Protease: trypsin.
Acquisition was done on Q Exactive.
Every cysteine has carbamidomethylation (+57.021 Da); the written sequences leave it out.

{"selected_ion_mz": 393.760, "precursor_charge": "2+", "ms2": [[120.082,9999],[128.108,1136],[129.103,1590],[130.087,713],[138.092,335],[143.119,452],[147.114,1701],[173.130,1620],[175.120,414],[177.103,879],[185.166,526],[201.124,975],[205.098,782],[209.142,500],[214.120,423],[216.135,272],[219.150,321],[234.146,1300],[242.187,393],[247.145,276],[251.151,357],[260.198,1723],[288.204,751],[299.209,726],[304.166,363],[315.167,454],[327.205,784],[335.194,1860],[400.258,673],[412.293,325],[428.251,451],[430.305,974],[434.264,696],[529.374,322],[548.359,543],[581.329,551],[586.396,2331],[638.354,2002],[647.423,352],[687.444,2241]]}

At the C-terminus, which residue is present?
That is lysine (K).

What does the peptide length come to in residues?
It has 8 residues.

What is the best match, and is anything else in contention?
VTGVGILK [confident]

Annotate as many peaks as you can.
129.103 -> y1-H2O+, 130.087 -> y1-NH3+, 147.114 -> y1+, 173.130 -> a2+, 201.124 -> b2+, 214.120 -> internal-GVG, 242.187 -> y2-H2O+, 260.198 -> y2+, 315.167 -> internal-TGVG, 327.205 -> internal-GVGI, 412.293 -> y4-H2O+, 430.305 -> y4+, 529.374 -> y5+, 586.396 -> y6+, 687.444 -> y7+

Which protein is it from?
Monocopper oxidase-like protein SKU5 (SKU5, Q9SU40), residues 300 to 307; it is shared, with other genes numbering 2.

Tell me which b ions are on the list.
b2.